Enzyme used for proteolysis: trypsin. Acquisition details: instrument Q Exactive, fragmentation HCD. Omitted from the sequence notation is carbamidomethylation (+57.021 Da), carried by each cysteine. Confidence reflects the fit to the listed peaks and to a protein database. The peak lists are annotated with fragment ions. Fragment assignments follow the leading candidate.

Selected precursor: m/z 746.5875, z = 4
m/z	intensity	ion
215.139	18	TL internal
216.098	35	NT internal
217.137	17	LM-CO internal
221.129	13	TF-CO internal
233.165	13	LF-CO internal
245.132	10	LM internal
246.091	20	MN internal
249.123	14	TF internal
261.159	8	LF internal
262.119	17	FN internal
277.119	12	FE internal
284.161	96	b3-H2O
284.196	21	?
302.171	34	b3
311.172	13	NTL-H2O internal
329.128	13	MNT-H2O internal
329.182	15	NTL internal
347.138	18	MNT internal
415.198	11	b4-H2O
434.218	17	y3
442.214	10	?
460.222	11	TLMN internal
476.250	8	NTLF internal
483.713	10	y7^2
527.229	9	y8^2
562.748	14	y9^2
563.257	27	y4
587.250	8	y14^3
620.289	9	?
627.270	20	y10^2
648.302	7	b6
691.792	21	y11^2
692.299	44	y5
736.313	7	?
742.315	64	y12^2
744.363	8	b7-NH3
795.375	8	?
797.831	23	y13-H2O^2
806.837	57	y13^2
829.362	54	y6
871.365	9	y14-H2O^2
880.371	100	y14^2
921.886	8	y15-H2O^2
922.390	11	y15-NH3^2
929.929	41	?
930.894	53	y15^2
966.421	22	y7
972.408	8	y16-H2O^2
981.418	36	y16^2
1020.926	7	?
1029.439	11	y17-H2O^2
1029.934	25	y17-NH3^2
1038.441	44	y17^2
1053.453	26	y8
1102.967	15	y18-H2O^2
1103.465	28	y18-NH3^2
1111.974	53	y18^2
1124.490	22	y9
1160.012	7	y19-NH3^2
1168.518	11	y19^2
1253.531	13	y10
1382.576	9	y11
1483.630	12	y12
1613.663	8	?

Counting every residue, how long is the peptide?
It has 25 residues.

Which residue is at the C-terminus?
That is arginine (R).

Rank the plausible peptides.
#1 STLMNTLFNTTFETEEASHHEECVR (near certain)

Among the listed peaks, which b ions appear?
b3 and b6.